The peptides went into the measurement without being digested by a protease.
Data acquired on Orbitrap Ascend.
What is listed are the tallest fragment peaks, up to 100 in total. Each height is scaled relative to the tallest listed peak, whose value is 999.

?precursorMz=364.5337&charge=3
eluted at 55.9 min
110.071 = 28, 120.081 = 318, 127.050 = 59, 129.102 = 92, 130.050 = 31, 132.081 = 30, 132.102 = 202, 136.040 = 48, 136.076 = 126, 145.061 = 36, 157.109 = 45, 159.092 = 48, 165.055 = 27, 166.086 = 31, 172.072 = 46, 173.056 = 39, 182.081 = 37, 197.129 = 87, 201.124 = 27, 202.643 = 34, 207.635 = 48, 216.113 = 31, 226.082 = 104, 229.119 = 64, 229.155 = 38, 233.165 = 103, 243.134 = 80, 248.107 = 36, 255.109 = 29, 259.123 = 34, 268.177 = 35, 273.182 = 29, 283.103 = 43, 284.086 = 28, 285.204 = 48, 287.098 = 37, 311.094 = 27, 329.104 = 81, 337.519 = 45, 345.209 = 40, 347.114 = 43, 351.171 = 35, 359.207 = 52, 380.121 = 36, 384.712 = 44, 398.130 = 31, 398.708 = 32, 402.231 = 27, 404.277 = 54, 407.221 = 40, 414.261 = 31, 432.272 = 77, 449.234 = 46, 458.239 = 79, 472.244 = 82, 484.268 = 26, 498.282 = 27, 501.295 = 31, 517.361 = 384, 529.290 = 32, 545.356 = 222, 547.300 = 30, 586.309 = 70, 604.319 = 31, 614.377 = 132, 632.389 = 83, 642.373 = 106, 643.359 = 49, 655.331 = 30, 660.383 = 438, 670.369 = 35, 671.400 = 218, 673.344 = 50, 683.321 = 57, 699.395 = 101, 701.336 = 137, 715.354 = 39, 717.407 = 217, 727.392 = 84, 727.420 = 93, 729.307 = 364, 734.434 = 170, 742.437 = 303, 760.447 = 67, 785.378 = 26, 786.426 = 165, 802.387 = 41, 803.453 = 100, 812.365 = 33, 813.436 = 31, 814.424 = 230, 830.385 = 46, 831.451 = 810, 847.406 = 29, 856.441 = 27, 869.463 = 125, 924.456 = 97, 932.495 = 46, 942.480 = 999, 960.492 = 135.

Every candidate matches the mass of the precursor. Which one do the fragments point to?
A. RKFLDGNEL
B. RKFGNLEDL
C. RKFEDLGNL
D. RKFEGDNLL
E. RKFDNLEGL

RKFLDGNEL, labeled A. Matched b and y ions by option: 10 for A, 4 for B, 4 for C, 5 for D and 5 for E.

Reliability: confident
Peak identities: 132.102 is y1 +L | 285.204 is b2 +RK | 432.272 is b3 +F | 545.356 is b4 +L | 273.182 is b4++ | 660.383 is b5 +D | 717.407 is b6 +G | 359.207 is b6++ | 831.451 is b7 +N | 960.492 is b8 +E | 243.134 is y2-H2O | 268.177 is b2-NH3 | 414.261 is b3-H2O | 207.635 is b3-H2O++ | 642.373 is b5-H2O | 643.359 is b5-NH3 | 699.395 is b6-H2O | 813.436 is b7-H2O | 814.424 is b7-NH3 | 407.221 is b7-H2O++ | 942.480 is b8-H2O | 404.277 is a3 | 517.361 is a4 | 632.389 is a5 | 803.453 is a7 | 932.495 is a8 | 145.061 is int DG-CO | 172.072 is int GN | 173.056 is int DG | 201.124 is int LD-CO | 229.119 is int LD | 287.098 is int DGN | 120.081 is imm(F)